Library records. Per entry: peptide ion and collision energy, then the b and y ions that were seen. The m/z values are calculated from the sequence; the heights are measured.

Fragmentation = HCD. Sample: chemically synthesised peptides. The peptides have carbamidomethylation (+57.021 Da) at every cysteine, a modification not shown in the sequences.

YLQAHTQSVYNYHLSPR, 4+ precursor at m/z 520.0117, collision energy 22
175.119=1 y1
272.172=1 y2
277.155=22 b2
305.177=2 y5^2
307.158=1 b5^2
350.510=1 y8^3
357.682=1 b6^2
359.204=2 y3
386.709=1 y6^2
405.213=2 b3
412.544=1 y10^3
421.711=1 b7^2
443.730=1 y7^2
455.230=1 y11^3
465.227=1 b8^2
472.288=3 y4
476.250=1 b4
488.913=2 y12^3
514.762=1 b9^2
525.262=5 y8^2
534.599=7 y13^3
535.920=1 b13^3
558.278=19 y14^3
573.614=1 b14^3
574.796=1 y9^2
596.293=5 b10^2
600.964=100 y15^3
602.625=1 b15^3
609.347=1 y5
613.309=1 b5
618.312=6 y10^2
638.659=35 y16^3
653.315=1 b11^2
682.341=1 y11^2
714.357=1 b6
732.865=1 y12^2
734.846=1 b12^2
772.410=1 y6
801.395=1 y13^2
836.913=1 y14^2
886.453=1 y7
929.448=1 b8
1049.516=1 y8

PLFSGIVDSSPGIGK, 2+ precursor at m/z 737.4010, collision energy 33
147.113=5 y1
204.134=26 y2
211.144=92 b2
317.218=6 y3
358.213=24 b3
374.240=5 y4
430.230=1 y9^2
445.245=9 b4
471.293=100 y5
502.266=17 b5
558.325=15 y6
615.350=12 b6
632.333=1 y13^2
645.357=25 y7
688.875=1 y14^2
714.419=4 b7
760.384=31 y8
829.445=5 b8
859.452=43 y9
916.477=2 b9
972.536=8 y10
1003.509=2 b10
1029.557=23 y11
1116.589=33 y12
1157.584=2 b12
1263.658=34 y13
1270.668=1 b13
1376.742=5 y14

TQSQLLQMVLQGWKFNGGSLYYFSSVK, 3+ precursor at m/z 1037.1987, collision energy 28
147.113=22 y1
230.114=100 b2
246.181=12 y2
317.146=13 b3
333.213=22 y3
420.245=12 y4
445.204=13 b4
558.288=21 b5
567.314=18 y5
730.377=25 y6
798.906=27 y14^2
893.440=26 y7
920.457=14 y16^2
1006.524=22 y8
1090.562=22 y19^2
1142.624=31 b10
1156.083=11 y20^2
1207.599=18 y11
1220.112=16 y21^2
1276.654=21 y22^2
1321.642=14 y12
1468.711=25 y13
1596.806=24 y14
1839.906=15 y16

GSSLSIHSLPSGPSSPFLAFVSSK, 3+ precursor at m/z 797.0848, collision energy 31
147.113=8 y1
234.145=7 y2
321.177=29 y3
420.245=18 y4
498.282=23 y9^2
541.798=6 y10^2
562.291=3 b12^2
567.314=27 y5
633.840=7 y12^2
638.351=37 y6
682.352=15 b7
751.435=31 y7
754.393=8 y15^2
769.384=20 b8
882.468=45 b9
898.503=22 y8
979.521=7 b10
979.523=7 y19^2
995.556=100 y9
1066.553=11 b11
1082.588=18 y10
1123.574=27 b12
1169.620=10 y11
1266.673=7 y12
1323.694=5 y13
1394.691=6 b15
1410.726=3 y14
1507.779=4 y15

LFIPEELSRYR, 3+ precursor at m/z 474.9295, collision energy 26
175.119=1 y1
261.160=24 b2
338.182=1 y2
347.703=1 y5^2
374.244=2 b3
412.225=2 y6^2
476.746=1 y7^2
525.272=100 y8^2
581.814=63 y9^2
655.349=23 y10^2
694.399=1 y5
823.442=1 y6
1049.537=1 y8

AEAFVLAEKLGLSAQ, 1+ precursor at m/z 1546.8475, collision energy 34
147.076=8 y1
201.087=43 b2
218.114=10 y2
272.124=100 b3
305.146=6 y3
419.193=81 b4
518.261=98 b5
588.335=8 y6
631.345=80 b6
702.382=46 b7
716.430=43 y7
831.425=31 b8
845.473=22 y8
916.510=13 y9
959.520=9 b9
1029.594=12 y10
1072.604=65 b10
1129.625=46 b11
1242.709=12 b12

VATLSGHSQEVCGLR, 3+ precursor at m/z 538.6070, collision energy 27
171.113=23 b2
175.119=6 y1
272.160=6 b3
345.224=2 y3
431.216=2 y7^2
505.255=10 y4
543.261=4 y9^2
571.772=7 y10^2
604.324=4 y5
615.288=42 y11^2
671.830=23 y12^2
722.354=100 y13^2
733.366=4 y6
757.873=41 y14^2
861.425=3 y7
948.457=6 y8
1142.537=2 y10

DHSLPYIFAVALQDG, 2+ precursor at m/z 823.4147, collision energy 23
253.093=7 b2
319.125=56 y3
340.125=5 b3
432.209=24 y4
453.209=24 b4
487.243=22 b8^2
503.246=29 y5
522.761=83 b9^2
572.295=100 b10^2
602.314=10 y6
607.814=69 b11^2
664.356=15 b12^2
673.352=13 y7
713.325=10 b6
728.385=9 b13^2
820.420=9 y8
826.409=40 b7
973.478=23 b8
1044.515=43 b9
1143.583=66 b10
1214.620=70 b11
1327.704=33 b12

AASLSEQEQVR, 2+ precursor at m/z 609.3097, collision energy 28
143.081=16 b2
175.119=11 y1
230.114=28 b3
274.187=6 y2
343.198=9 b4
402.246=8 y3
531.289=16 y4
538.273=18 y9^2
659.347=25 y5
788.390=32 y6
875.422=100 y7
988.506=12 y8
1075.538=20 y9

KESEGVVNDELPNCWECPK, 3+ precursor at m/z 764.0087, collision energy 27
147.113=3 y1
173.092=2 b3^2
244.166=11 y2
258.145=2 b2
345.177=1 b3
404.196=12 y3
422.214=1 b8^2
440.178=1 y6^2
474.219=3 b4
479.727=7 b9^2
497.199=1 y7^2
531.241=2 b5
533.239=7 y4
544.249=7 b10^2
545.726=100 y8^2
600.791=1 b11^2
602.268=9 y9^2
630.309=17 b6
719.318=9 y5
729.378=15 b7
786.354=3 b14^2
843.421=5 b8
879.349=8 y6
958.448=10 b9
993.392=9 y7
1072.457=2 b18^2
1087.490=37 b10
1090.444=82 y8
1200.574=27 b11
1203.529=5 y9
1447.598=1 y11